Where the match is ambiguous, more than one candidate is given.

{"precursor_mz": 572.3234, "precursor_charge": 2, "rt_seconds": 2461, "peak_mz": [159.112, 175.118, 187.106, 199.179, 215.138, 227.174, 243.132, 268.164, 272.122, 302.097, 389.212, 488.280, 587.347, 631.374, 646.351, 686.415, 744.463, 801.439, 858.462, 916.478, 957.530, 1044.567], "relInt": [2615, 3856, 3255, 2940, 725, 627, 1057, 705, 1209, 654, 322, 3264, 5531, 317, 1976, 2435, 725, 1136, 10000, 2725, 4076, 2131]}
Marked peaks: y1 +R = 175.118; y3 +VD = 389.212; y4 +V = 488.280; y5 +V = 587.347; y6 +V = 686.415; y7 +D = 801.439; y8 +G = 858.462; y9 +V = 957.530; y10 +S = 1044.567; b2 +VS = 187.106; b3-18 = 268.164; a2 = 159.112; VGD internal = 272.122
Proposed sequence: VSVGDVVVVDR (99%)
Modified residues: none
Matched intensity: 78%
Observed mass: 1142.632 Da
Order not shown by the fragments: V9-D10

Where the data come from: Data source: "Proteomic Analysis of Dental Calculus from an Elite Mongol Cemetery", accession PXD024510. Enzymatic digestion was performed using trypsin. MS used: Q Exactive.